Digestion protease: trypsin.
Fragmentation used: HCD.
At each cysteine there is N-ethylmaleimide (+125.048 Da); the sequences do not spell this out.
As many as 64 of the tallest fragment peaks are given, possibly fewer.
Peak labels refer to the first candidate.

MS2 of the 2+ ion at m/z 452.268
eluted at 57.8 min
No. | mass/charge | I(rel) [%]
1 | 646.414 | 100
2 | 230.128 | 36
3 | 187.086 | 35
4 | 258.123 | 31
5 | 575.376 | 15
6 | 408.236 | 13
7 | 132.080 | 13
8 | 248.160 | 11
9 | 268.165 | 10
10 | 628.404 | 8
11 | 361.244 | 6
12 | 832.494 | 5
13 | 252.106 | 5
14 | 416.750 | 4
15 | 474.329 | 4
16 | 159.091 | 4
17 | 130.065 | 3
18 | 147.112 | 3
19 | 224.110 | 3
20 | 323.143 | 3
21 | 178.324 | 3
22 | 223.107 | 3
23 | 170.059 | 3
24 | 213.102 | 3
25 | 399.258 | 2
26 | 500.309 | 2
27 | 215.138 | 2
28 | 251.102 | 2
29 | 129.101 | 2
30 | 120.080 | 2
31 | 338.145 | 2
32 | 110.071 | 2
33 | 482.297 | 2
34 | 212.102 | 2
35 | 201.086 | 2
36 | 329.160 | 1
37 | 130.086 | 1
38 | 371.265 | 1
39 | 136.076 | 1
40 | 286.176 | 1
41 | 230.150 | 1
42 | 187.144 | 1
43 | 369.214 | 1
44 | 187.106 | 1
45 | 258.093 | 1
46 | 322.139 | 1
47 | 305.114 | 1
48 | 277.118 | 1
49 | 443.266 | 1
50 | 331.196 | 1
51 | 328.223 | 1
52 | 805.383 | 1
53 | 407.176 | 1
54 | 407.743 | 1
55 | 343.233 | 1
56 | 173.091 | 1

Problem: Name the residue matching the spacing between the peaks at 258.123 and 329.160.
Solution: The gap comes to 71.037. The residue that fits is alanine (A), residue mass 71.037.

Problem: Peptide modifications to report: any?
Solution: No.

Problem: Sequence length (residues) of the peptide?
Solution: Residues: 8.

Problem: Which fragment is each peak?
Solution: 129.10 is y1-18, 130.09 is y1-17, 147.11 is y1, 159.09 is immonium W, 173.09 is int(AT), 187.14 is int(TL-28), 215.14 is int(TL), 230.13 is a2, 230.15 is y2-18, 248.16 is y2, 258.12 is b2, 268.17 is int(ATL-18), 286.18 is int(ATL), 328.22 is int(TLL), 329.16 is b3, 343.23 is y3-18, 361.24 is y3, 399.26 is int(ATLL), 407.74 is y7-18^2, 408.24 is y7-17^2, 416.75 is y7^2, 443.27 is prec-18^2, 474.33 is y4, 575.38 is y5, 628.40 is y6-18, 646.41 is y6, 832.49 is y7

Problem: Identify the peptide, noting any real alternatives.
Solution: AWATLLTK, 99%

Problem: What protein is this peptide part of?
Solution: Eukaryotic translation initiation factor 3 subunit B (PRT1, A0A0K3CEB3, Rhodotorula toruloides), residues 730 to 737 (other genes whose proteins hold it: 3).